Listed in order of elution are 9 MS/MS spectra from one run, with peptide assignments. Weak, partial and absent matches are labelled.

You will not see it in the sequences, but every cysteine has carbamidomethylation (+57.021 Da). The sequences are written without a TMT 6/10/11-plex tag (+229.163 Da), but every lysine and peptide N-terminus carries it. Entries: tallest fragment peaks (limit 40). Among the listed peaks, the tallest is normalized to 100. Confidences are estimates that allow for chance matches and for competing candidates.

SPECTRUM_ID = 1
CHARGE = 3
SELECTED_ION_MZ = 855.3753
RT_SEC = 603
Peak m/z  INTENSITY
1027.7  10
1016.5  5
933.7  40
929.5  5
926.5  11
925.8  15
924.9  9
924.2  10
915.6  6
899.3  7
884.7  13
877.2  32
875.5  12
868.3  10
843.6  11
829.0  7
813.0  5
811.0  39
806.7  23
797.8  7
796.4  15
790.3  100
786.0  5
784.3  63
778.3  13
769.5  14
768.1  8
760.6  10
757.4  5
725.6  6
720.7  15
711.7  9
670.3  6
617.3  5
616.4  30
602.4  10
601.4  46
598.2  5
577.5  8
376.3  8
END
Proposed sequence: TESS(ph)PSEASQHSMQS(ph)PQK
Confidence: tentative
Not ruled out: TES(ph)SPSEASQHSMQS(ph)PQK (doubtful); T(ph)ESSPSEASQHSMQS(ph)PQK (doubtful); TESSPSEAS(ph)QHSMQS(ph)PQK (doubtful)
The fragments leave the site open.
Taxon: Homo sapiens
Precursor neutral mass: 2563.104 Da
Peak assignments, assuming the first: {"y1": 376.3, "y8-H3PO4++": 577.5, "y3": 601.4, "y3 isotope": 602.4, "b4-H3PO4": 616.4, "b4-H3PO4 isotope": 617.3, "y4-H3PO4": 670.3, "b12-H3PO4++ or y11-H3PO4++": 720.7, "b12-H2O++ or y11-H2O++": 760.6, "y11++ or b12++": 769.5, "b13-H3PO4++": 786.0, "y13++ or y14-H3PO4++": 877.2, "y14++": 925.8, "b15-H3PO4++": 933.7, "y7-H3PO4": 1016.5, "y6 or b7": 1027.7}

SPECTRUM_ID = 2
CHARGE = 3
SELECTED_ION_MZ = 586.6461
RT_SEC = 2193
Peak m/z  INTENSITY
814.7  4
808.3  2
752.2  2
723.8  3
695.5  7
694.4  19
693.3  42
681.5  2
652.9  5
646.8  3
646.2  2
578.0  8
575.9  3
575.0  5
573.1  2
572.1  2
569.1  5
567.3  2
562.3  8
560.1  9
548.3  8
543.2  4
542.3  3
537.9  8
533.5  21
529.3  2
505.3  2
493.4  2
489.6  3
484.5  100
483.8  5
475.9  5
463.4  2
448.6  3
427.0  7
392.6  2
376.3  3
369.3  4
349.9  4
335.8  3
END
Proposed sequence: VANRIS(ph)DPNLPPR
Confidence: fairly confident
Not ruled out: none close
Chemical formula: C70[13C]4H126N22[15N]O24P
Bonds covered: 3 of 12
Taxon: Homo sapiens
Precursor neutral mass: 1756.916 Da
Peak assignments: {"y3": 369.3, "b6-H3PO4++": 427.0, "b6++": 475.9, "b7-H3PO4++": 484.5, "b7++": 533.5, "y6": 693.3, "y6 isotope": 694.4}

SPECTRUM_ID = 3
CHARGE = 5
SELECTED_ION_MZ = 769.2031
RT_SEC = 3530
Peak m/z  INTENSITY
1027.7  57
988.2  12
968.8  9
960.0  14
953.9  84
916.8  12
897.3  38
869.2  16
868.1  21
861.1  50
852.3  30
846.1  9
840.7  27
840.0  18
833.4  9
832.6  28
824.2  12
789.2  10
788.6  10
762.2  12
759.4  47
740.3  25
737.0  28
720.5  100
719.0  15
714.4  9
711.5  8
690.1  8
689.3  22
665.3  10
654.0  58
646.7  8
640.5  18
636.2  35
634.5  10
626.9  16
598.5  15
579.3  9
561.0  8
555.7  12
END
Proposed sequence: LTVENS(ph)PKQEAGISEGQGTAGEEEEKK
Confidence: leaning
Not ruled out: LTVENSPKQEAGIS(ph)EGQGTAGEEEEKK (doubtful); LT(ph)VENSPKQEAGISEGQGTAGEEEEKK (doubtful)
The fragments leave the site open.
Taxon: Homo sapiens
Precursor neutral mass: 3840.979 Da
Peak assignments, assuming the first: {"y5++": 561.0, "y14+++": 646.7, "y7++": 654.0, "y12++": 861.1, "b12++": 897.3, "b13++": 953.9}

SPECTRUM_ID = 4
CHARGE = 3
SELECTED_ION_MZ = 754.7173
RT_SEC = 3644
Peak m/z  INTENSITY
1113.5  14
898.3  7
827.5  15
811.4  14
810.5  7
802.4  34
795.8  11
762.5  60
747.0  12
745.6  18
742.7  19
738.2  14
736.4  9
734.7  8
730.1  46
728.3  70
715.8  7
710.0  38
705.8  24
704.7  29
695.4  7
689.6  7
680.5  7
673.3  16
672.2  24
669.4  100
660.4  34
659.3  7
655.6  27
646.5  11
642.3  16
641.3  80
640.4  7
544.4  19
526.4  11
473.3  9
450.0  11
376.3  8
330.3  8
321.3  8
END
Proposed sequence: VEVDGS(ph)LSDSHVSPPAK
Confidence: tentative
Not ruled out: VEVDGSLS(ph)DSHVSPPAK (doubtful); VEVDGSLSDS(ph)HVSPPAK (doubtful)
The fragments leave the site open.
Taxon: Homo sapiens
Precursor neutral mass: 2261.130 Da
Peak assignments, assuming the first: {"y4++": 321.3, "y1": 376.3, "y8++ or y3-H2O": 526.4, "y3": 544.4, "y4": 641.3, "y4 isotope": 642.3, "b11-H3PO4++": 669.4, "b4": 672.2, "y5": 728.3, "y13-H3PO4++": 747.0, "b13-H3PO4++": 762.5, "y13++": 795.8, "b13-H2O++": 802.4, "b13++": 811.4, "y6": 827.5, "b9-H3PO4": 1113.5}

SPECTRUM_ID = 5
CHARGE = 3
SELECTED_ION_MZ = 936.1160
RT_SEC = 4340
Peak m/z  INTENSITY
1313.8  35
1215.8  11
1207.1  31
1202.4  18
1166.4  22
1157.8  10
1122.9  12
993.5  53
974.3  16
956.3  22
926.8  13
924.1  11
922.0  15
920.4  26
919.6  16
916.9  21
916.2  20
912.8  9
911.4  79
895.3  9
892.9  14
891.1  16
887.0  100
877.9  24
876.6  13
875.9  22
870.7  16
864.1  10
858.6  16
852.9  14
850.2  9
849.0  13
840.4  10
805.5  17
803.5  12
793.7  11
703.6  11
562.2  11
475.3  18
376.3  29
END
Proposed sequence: QASFSGS(ph)PEISQGEVGMDQSVK
Confidence: tentative
Not ruled out: QASFS(ph)GSPEISQGEVGMDQSVK (doubtful); QAS(ph)FSGSPEISQGEVGMDQSVK (doubtful)
The fragments leave the site open.
Taxon: Homo sapiens
Precursor neutral mass: 2805.326 Da
Peak assignments, assuming the first: {"y1": 376.3, "y2": 475.3, "y5": 805.5, "b14-H2O++": 849.0, "b15-H3PO4++": 858.6, "b16-H3PO4++": 887.0, "y15++": 916.9, "y6-NH3": 919.6, "b7": 974.3, "y7": 993.5, "b19++": 1122.9, "b20++": 1166.4, "b21-H2O++": 1207.1, "b10": 1313.8}

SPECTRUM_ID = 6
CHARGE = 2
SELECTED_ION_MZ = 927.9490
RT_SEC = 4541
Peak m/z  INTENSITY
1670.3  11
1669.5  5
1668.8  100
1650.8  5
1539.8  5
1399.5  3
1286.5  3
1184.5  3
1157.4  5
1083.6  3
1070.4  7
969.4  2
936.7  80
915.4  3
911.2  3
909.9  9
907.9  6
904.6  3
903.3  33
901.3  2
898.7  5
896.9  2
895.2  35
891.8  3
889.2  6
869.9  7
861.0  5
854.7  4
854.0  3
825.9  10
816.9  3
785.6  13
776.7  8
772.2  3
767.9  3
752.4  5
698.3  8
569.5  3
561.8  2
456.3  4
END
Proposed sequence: LIIESPSNTS(ph)STEPA
Confidence: tentative
Not ruled out: LIIESPSNTSS(ph)TEPA (tentative); LIIESPSNTSST(ph)EPA (doubtful); LIIESPSNT(ph)SSTEPA (doubtful)
The fragments leave the site open.
Taxon: Homo sapiens
Precursor neutral mass: 1853.883 Da
Peak assignments, assuming the first: {"b2": 456.3, "b3": 569.5, "b4": 698.3, "y7": 772.2, "b5": 785.6, "a6": 854.7, "b7": 969.4, "y10": 1070.4, "b8": 1083.6, "y11": 1157.4, "b9": 1184.5, "y12": 1286.5, "y13": 1399.5, "b12": 1539.8, "b13-H2O": 1650.8, "b13": 1668.8}

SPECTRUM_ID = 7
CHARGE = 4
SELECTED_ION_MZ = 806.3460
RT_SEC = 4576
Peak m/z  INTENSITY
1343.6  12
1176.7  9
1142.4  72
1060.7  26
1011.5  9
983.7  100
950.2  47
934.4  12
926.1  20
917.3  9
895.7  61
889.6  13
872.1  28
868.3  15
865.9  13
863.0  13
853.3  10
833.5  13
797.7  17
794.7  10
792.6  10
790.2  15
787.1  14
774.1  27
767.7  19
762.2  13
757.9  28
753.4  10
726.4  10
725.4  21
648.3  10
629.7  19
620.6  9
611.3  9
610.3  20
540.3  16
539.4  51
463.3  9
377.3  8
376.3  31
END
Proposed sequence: NLEHLSS(ph)FSS(ph)DEDDPGYSQDAYK
Confidence: doubtful
Not ruled out: NLEHLSS(ph)FS(ph)SDEDDPGYSQDAYK (doubtful); NLEHLSSFS(ph)S(ph)DEDDPGYSQDAYK (doubtful); NLEHLS(ph)SFSS(ph)DEDDPGYSQDAYK (doubtful)
The fragments leave the site open.
Precursor neutral mass: 3221.355 Da
Peak assignments, assuming the first: {"y1": 376.3, "y1 isotope": 377.3, "y2": 539.4, "y2 isotope": 540.3, "y3": 610.3, "y3 isotope": 611.3, "y4": 725.4, "y4 isotope": 726.4, "y5": 853.3, "b12++": 868.3, "b13++": 926.1, "b14-H3PO4++": 934.4, "y14++": 950.2, "b14++": 983.7, "b16-H3PO4++": 1011.5, "b16++": 1060.7, "b17++": 1142.4, "b18-H2O++": 1176.7}

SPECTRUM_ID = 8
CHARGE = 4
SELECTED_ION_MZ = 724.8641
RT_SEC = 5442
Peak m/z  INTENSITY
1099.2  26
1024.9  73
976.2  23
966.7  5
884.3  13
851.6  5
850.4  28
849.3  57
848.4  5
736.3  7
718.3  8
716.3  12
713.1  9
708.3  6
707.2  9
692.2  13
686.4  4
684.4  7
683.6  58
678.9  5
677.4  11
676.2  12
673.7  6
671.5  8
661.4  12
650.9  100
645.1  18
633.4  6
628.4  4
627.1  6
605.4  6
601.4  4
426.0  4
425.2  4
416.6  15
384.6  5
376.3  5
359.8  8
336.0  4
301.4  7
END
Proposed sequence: QAGYSLPPSPLISTEDGGES(ph)PQK
Confidence: fairly confident
Not ruled out: none close
Chemical formula: C118[13C]8H201N28[15N]2O45P
Bonds covered: 9 of 22
Taxon: Homo sapiens
Precursor neutral mass: 2895.427 Da
Peak assignments: {"y3++": 301.4, "y4-H3PO4++": 336.0, "y1": 376.3, "y4++": 384.6, "y3": 601.4, "y9++": 628.4, "y10++": 678.9, "b5-H2O or b12-H2O++": 718.3, "b5": 736.3, "b6": 849.3, "b6 isotope": 850.4, "y14++": 884.3, "y16++": 976.2, "y17++": 1024.9}

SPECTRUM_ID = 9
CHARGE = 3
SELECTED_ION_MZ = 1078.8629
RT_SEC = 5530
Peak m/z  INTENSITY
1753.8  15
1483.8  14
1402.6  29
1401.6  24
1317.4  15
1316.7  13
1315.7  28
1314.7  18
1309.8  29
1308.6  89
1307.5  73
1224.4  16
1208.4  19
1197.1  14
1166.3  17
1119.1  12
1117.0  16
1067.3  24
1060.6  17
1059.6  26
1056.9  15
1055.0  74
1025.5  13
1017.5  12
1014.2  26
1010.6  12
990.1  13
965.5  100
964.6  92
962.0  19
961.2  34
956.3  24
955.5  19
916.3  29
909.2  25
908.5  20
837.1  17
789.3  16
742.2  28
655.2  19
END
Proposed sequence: TEATQGLDYVPSAGTISPTSS(ph)LEEDK
Confidence: tentative
Not ruled out: TEATQGLDYVPSAGTISPTS(ph)SLEEDK (doubtful); TEATQGLDYVPSAGTISPT(ph)SSLEEDK (doubtful); TEATQGLDYVPSAGTIS(ph)PTSSLEEDK (doubtful)
The fragments leave the site open.
Taxon: Homo sapiens
Precursor neutral mass: 3233.567 Da
Peak assignments, assuming the first: {"a6": 789.3, "y13++": 837.1, "b16-H2O++": 908.5, "y15++": 916.3, "y16-H2O++": 955.5, "b17++": 961.2, "y16++": 964.6, "y17++": 1014.2, "a8": 1017.5, "b9": 1208.4, "b10": 1307.5, "y9": 1314.7, "y10": 1401.6}

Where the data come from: The biological material was derived from Homo sapiens. The study examines how short (3 h) amino acid withdrawal remodels the phosphoproteome of cytosolic and nuclear fractions of HEK293T cells. Fractionated samples from fed and starved cells were combined by TMT labelling, enriched for phosphopeptides and split into high-pH fractions. Conditions of this sample: strain: HEK293T; material: cells; extract: phosphopeptide enrichment (Fe-NTA); fraction: 5. Proteins were cut into peptides with trypsin. Mass spectrometer: Orbitrap Fusion Lumos. Fragmentation method: CID. Fragment m/z values are accurate only to about 0.5.